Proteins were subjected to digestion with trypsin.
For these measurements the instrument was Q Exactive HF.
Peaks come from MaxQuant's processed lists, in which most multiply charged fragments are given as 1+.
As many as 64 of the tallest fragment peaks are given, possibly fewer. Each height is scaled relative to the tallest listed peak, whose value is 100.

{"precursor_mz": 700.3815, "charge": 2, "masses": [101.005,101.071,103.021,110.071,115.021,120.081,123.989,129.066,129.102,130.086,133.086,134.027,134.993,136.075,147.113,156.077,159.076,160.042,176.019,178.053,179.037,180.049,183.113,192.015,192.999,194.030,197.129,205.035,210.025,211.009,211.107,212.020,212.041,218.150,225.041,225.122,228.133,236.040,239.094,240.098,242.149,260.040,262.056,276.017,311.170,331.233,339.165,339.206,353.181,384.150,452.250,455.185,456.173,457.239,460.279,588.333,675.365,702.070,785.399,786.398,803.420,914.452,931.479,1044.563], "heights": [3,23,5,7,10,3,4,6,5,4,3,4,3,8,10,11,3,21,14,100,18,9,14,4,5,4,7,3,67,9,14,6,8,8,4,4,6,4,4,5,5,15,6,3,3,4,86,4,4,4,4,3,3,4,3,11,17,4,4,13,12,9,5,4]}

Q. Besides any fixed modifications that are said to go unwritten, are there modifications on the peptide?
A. Negative.

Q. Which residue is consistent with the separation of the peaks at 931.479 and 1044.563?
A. The distance between the peaks is 113.084, which fits the residue mass of leucine or isoleucine (L/I), 113.084.

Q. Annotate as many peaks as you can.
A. 147.113 is y1 +K, 218.150 is y2 +A, 331.233 is y3 +L, 460.279 is y4 +E, 588.333 is y6 +GA, 675.365 is y7 +S, 803.420 is y8 +Q, 931.479 is y9 +Q, 1044.563 is y10 +L, 228.133 is b2 +QV, 129.102 is y1-H2O, 130.086 is y1-NH3, 786.398 is y8-NH3, 914.452 is y9-NH3, 457.239 is y9-H2O++, 211.107 is b2-NH3, 339.165 is b3-NH3, 452.250 is b4-NH3, 101.071 is a1

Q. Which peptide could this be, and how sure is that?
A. {"QVQLQQSGAELAK": "very likely"}

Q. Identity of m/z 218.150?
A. Identity of m/z 218.150: y2 - the last 2 residues (AK), charge 1+.

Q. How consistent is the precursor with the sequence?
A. Against the calculated m/z of 700.3806, the error is +1.3 ppm.